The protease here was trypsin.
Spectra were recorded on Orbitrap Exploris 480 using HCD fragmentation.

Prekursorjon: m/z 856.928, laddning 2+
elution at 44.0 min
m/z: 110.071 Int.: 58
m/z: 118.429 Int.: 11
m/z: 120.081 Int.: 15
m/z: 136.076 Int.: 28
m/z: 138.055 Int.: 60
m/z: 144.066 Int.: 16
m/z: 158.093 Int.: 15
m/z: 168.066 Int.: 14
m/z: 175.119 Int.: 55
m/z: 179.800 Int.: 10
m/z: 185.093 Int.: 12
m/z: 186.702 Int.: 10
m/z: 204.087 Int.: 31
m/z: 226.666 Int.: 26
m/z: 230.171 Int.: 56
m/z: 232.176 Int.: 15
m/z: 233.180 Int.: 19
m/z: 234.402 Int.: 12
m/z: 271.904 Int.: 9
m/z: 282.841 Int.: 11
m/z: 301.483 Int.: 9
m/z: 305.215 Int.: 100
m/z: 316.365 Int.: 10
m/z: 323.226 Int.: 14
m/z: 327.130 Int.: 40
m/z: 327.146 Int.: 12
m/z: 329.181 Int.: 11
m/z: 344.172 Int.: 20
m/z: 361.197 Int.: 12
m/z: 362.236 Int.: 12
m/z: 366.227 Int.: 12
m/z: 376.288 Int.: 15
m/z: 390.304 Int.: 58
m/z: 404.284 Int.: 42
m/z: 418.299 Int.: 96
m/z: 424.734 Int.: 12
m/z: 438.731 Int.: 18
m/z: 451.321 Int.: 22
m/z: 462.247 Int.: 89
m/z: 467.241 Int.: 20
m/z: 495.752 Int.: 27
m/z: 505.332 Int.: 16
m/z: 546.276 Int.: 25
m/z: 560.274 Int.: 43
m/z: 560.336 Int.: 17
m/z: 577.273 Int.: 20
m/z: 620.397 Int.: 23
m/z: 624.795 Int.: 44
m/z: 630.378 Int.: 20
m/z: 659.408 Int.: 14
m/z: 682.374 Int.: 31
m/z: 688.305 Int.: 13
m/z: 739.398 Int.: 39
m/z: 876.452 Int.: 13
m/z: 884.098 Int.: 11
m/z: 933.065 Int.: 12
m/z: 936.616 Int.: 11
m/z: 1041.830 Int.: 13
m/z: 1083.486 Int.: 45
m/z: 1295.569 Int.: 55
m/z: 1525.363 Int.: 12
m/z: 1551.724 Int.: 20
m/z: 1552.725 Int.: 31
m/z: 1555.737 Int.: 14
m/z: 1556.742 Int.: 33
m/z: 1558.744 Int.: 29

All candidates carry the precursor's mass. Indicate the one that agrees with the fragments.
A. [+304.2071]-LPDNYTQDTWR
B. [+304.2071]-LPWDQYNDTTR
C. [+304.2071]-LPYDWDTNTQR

Pick A, [+304.2071]-LPDNYTQDTWR.

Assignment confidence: very strong, 99%
Assignments: 136.076 imm(Y); 158.093 y1-NH3; 175.119 y1; 305.215 cleaved tag; 327.130 internal-PDN; 344.172 y2-NH3; 361.197 y2; 390.304 a1; 418.299 b1; 462.247 y3; 577.273 y4; 630.378 b3; 688.305 y5-NH3; 1083.486 y8; 1295.569 y10